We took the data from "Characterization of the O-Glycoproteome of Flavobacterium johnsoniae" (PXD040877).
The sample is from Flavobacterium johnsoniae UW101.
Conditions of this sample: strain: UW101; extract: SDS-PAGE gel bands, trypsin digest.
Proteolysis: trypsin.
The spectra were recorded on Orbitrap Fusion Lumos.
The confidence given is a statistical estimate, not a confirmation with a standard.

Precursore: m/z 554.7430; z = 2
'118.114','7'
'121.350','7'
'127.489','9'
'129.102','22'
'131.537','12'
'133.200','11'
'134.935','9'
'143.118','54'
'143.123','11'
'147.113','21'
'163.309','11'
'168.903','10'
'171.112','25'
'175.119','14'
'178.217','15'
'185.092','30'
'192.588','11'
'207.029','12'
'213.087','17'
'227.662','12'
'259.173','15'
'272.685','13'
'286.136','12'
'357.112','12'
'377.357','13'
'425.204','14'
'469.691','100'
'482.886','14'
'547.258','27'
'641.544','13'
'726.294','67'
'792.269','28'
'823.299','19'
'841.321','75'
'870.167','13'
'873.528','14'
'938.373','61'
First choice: AVPDGDEYDK (0.99)
PTMs: none
Chemical formula: C47H69N11O20
Theoretical neutral mass: 1107.4720 Da
Intensity explained: 59%
Protein match: Peptidase families S8 and S53, subtilisin, kexin, sedolisin (Fjoh_1190, A5FKP7)
Protein positions: 322-331
Identified fragments:
'118.114','7' ?
'121.350','7' ?
'127.489','9' ?
'129.102','22' y1-H2O
'131.537','12' ?
'133.200','11' ?
'134.935','9' ?
'143.118','54' a2
'143.123','11' ?
'147.113','21' y1
'163.309','11' ?
'168.903','10' ?
'171.112','25' b2
'175.119','14' ?
'178.217','15' ?
'185.092','30' int(PD-CO)
'192.588','11' ?
'207.029','12' ?
'213.087','17' int(PD)
'227.662','12' ?
'259.173','15' ?
'272.685','13' ?
'286.136','12' ?
'357.112','12' ?
'377.357','13' ?
'425.204','14' y3
'469.691','100' y8 2+
'482.886','14' ?
'547.258','27' ?
'641.544','13' ?
'726.294','67' y6
'792.269','28' ?
'823.299','19' ?
'841.321','75' y7
'870.167','13' ?
'873.528','14' ?
'938.373','61' y8